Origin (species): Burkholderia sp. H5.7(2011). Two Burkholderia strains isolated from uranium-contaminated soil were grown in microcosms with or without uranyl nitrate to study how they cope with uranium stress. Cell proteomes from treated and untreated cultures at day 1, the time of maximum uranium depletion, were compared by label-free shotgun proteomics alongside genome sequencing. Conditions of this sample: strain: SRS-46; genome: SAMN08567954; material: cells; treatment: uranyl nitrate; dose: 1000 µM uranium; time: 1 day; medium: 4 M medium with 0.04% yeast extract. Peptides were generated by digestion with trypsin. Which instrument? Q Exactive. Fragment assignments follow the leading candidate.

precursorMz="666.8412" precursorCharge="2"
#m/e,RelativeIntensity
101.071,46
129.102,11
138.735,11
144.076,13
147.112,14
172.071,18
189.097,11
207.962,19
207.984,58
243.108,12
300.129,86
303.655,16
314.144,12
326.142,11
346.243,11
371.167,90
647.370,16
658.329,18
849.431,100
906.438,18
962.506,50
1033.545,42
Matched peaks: y8+ 849.431 | b4+ 371.167 | b3+ 300.129 | y9+ 962.506 | imm. Q 101.071 | y10+ 1033.545 | precursor-NH3++ 658.329 | b2+ 172.071 | y6+ 647.370 | y1+ 147.112 | a2+ 144.076 | y1-H2O+ 129.102 | y3+ 346.243
Candidate: (+57.02)-GGQAISDTAEKAK (medium)